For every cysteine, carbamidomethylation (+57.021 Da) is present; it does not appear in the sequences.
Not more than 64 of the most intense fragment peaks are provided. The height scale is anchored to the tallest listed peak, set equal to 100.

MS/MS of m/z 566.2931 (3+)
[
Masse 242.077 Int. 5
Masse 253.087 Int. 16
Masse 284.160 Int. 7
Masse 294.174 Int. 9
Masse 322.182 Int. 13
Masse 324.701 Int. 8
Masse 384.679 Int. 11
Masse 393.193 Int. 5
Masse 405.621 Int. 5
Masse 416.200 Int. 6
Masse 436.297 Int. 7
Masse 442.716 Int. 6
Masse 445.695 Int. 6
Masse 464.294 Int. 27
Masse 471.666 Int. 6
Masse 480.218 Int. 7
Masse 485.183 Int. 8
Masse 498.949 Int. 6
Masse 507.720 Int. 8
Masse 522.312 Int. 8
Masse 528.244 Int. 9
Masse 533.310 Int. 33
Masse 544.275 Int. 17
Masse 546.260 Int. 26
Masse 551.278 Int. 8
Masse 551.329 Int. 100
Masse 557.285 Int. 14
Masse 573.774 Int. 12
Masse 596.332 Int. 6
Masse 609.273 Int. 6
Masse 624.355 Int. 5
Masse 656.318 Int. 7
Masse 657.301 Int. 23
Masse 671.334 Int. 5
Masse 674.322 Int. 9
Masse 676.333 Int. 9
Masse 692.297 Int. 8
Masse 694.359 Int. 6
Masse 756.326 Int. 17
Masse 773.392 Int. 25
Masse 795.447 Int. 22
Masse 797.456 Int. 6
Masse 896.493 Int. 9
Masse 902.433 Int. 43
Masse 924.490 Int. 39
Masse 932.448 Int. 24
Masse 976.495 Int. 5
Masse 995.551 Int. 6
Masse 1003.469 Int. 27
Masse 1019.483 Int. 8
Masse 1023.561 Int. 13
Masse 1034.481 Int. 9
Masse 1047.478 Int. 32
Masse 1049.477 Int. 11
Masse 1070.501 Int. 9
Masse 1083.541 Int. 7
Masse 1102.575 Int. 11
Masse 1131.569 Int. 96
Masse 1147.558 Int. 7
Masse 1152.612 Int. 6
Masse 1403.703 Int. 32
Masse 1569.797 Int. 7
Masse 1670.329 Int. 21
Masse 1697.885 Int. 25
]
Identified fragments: 546.260 [y4], 674.322 [y5 +Q], 773.392 [y6 +V], 902.433 [y7 +E], 573.774 [y9^2+ +PF], 464.294 [b4], 551.329 [b5 +S], 795.447 [b7 +PF], 924.490 [b8 +E], 1023.561 [b9 +V], 1403.703 [b12 +QHD], 656.318 [y5-H2O], 657.301 [y5-NH3], 442.716 [y7-H2O^2+], 533.310 [b5-H2O], 896.493 [a8], 480.218 [internal VQHD], 671.334 [internal PLSPFE]
Plausible peptides: {"RPPLSPFEVQHDFK": 0.90}
Mods: none
Molecular formula: C79H117N21O21
Monoisotopic mass: 1695.8733 Da
Precursor error: -9.3 ppm
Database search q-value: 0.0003
From protein: WD repeat-containing protein 64 (Wdr64, Q9D565)

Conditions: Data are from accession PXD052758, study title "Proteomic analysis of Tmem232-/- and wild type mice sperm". The origin of the sample is Mus musculus. Proteins were digested with trypsin. The data come from timsTOF Pro. Peaks come from MaxQuant's processed lists, in which most multiply charged fragments are given as 1+.